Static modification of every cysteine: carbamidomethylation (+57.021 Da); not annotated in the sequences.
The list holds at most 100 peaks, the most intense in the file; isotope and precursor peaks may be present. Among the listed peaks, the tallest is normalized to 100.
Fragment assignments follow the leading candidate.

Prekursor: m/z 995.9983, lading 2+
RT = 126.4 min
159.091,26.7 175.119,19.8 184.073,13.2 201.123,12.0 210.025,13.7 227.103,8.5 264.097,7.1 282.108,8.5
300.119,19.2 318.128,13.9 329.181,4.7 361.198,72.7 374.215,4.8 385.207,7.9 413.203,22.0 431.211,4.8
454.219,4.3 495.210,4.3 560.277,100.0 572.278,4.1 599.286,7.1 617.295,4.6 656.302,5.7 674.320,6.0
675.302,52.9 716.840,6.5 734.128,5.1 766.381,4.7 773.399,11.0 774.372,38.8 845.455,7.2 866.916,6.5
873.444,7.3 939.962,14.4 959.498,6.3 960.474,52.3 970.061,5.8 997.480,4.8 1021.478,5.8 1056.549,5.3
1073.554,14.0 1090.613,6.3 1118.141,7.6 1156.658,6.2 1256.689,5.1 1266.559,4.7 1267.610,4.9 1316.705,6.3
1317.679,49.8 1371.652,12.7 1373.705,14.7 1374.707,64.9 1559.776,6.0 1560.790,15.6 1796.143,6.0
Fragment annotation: 159.09 imm W | 175.12 y1 | 201.12 int. SL | 300.12 b3-H2O | 318.13 b3 | 374.22 y3 | 413.20 b4-H2O | 431.21 b4 | 560.28 y5 | 599.29 b5-H2O | 617.30 b5 | 656.30 b6-H2O | 674.32 b6 | 675.30 y6 | 774.37 y7 | 873.44 y8 | 960.47 y9 | 1056.55 y10-NH3 | 1073.55 y10 | 1316.71 b12 | 1317.68 y12 | 1374.71 y13 | 1560.79 y14
Ranking:
1) ETSLWGPFLSVVN[Deamidated]GEQAR 0.99
PTMs: deamidation on N13; Bonds covered: 12 of 17; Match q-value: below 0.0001; Taxon: Salmo salar; Residues whose order the peaks leave open: E1-S3, P7-F8, G14-E15, Q16-A17

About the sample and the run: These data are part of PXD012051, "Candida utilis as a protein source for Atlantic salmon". This one is from Salmo salar. Conditions of this sample: material: blood plasma. Proteins were subjected to digestion with trypsin. Instrument for these spectra: Q Exactive.